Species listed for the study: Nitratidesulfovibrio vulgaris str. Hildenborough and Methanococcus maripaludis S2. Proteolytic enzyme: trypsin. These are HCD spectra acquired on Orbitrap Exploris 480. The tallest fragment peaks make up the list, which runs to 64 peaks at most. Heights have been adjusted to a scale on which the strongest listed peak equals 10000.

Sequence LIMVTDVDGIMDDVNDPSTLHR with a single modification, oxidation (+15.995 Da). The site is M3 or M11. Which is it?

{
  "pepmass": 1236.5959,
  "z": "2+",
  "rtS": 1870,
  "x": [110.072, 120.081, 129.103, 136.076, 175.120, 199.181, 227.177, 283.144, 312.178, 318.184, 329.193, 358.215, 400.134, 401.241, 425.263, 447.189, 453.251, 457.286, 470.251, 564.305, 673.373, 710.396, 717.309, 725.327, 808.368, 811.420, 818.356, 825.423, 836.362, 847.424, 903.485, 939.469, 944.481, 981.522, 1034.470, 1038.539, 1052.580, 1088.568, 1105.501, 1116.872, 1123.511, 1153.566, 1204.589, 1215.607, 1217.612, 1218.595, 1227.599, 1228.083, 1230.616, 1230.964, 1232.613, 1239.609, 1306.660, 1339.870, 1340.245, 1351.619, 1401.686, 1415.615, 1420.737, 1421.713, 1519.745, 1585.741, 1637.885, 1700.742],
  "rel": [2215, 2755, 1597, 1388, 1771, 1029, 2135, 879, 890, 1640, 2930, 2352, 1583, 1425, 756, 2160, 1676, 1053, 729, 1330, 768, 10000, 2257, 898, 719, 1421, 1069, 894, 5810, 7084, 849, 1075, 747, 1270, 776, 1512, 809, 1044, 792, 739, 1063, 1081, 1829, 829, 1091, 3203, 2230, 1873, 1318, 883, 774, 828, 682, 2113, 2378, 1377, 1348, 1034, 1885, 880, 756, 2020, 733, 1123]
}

Agreement with b3 at 358.215, y14 at 1585.741 and y15 at 1700.742 is found for M11 but not for M3. Site: M11. Peptide: LIMVTDVDGIM[Oxidation]DDVNDPSTLHR.

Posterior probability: 99%
Peak annotations: 110.072 is H immonium, 175.120 is y1, 199.181 is a2, 227.177 is b2, 312.178 is y2, 358.215 is b3, 425.263 is y3, 447.189 is int MVTD, 457.286 is b4, 710.396 is y6, 825.423 is y7, 939.469 is y8, 944.481 is b9, 1038.539 is y9, 1123.511 is y20(2+), 1153.566 is y10, 1204.589 is b11, 1227.599 is precursor-H2O(2+), 1228.083 is precursor-NH3(2+), 1351.619 is y12-CH4SO, 1415.615 is y12, 1585.741 is y14, 1700.742 is y15